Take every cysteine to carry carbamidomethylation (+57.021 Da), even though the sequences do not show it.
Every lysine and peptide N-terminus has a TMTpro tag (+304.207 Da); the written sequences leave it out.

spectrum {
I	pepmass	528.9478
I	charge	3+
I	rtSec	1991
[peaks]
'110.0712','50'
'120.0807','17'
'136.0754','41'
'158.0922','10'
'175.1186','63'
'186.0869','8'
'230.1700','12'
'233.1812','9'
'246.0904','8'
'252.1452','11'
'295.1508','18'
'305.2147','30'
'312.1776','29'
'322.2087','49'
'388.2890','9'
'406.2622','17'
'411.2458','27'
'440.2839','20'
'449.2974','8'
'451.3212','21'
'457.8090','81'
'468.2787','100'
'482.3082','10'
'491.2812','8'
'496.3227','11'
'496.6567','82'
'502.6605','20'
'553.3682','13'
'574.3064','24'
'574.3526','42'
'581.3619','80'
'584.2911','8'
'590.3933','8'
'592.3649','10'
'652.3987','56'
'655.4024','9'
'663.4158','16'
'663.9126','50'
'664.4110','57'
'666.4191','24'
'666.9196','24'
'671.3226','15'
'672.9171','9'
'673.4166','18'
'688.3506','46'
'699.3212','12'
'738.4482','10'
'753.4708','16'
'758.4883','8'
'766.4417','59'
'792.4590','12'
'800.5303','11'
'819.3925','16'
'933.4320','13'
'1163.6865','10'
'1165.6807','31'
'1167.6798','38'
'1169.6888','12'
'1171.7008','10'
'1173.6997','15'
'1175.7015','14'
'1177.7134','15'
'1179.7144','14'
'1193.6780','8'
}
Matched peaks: 175.1186 -> y1 +R; 312.1776 -> y2 +H; 411.2458 -> y3 +V; 574.3064 -> y4 +Y; 688.3506 -> y5 +N; 819.3925 -> y6 +M; 933.4320 -> y7 +N; 468.2787 -> b1 +Y; 581.3619 -> b2 +L; 652.3987 -> b3 +A; 766.4417 -> b4 +N; 158.0922 -> y1-NH3; 295.1508 -> y2-NH3; 671.3226 -> y5-NH3; 440.2839 -> a1; 553.3682 -> a2; 738.4482 -> a4; 186.0869 -> internal AN; 246.0904 -> internal NM; 110.0712 -> imm(H); 136.0754 -> imm(Y); 305.2147 -> whole tag
Best candidate: YLANMNYVHR (0.99)
Mods: only the fixed ones | Molecular formula: C65[13C]7H110N18[15N]2O18S | Calculated monoisotopic mass: 1583.8203 Da | Cleavages seen: 9 of 9 | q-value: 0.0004 | From protein: Ephrin type-A receptor 2 (EPHA2, P29317) | Protein positions: 729-738 | Protein's organism: Homo sapiens | Neutral mass: 1583.822 Da | Order not fixed by the main ion series: none

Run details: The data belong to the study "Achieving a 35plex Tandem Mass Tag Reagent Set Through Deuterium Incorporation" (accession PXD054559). The sample under study is from Homo sapiens. For digestion, trypsin was used. Fragmentation technique: HCD.